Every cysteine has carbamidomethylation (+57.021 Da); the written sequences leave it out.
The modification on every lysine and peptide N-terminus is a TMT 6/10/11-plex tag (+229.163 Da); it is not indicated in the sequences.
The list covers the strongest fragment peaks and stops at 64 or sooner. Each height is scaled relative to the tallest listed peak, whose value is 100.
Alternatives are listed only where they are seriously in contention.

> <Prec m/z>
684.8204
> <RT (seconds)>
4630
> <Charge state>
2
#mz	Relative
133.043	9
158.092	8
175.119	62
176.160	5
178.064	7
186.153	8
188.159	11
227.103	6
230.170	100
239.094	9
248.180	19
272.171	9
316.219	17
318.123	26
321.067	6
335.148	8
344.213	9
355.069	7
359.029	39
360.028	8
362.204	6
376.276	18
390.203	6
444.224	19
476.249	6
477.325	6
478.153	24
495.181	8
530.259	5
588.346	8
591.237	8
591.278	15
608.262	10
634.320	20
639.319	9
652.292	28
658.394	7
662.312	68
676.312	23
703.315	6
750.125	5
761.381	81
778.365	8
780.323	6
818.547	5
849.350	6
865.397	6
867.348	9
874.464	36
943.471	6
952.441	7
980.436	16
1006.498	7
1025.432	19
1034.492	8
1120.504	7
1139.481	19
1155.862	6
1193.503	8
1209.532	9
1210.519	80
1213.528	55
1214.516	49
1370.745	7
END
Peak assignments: C(cam) immonium 133.043; y1-NH3 158.092; y1 175.119; tag ion 230.170; a1 316.219; y2-NH3 318.123; y2 335.148; b1 344.213; int. AVLC 444.224; a2 476.249; y3-NH3 478.153; y3 495.181; y4-NH3 591.237; b3 591.278; y4 608.262; a4 634.320; b4 662.312; parent-NH3 2+ 676.312; b5 761.381; y6 778.365; y7 865.397; b6 874.464; a7 1006.498; y8 1025.432; b7 1034.492
Candidates, best first: {"NCSAVLCCR": "secure, 99%"}
Precursor error: -3.5 ppm
Share of listed intensity explained: 53%
Cleavages seen: 8 of 8
Neutral mass: 1367.626 Da
Order not shown by the fragments: none
Further peaks fit a co-eluting peptide: CCTESLVNR (2+, m/z 684.33): y5 588.346; b4 780.323; b5 867.348; b6 980.436

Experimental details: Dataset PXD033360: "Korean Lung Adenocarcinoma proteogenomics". The specimen is from Homo sapiens. Sample conditions: material: lung tissue; clinical group: never-smoker lung adenocarcinoma without EGFR or ALK alteration; extract: tryptic peptides, high-pH reversed-phase fraction, global proteome; fraction: 12. Protease used: trypsin. Recorded with HCD fragmentation (instrument: Q Exactive).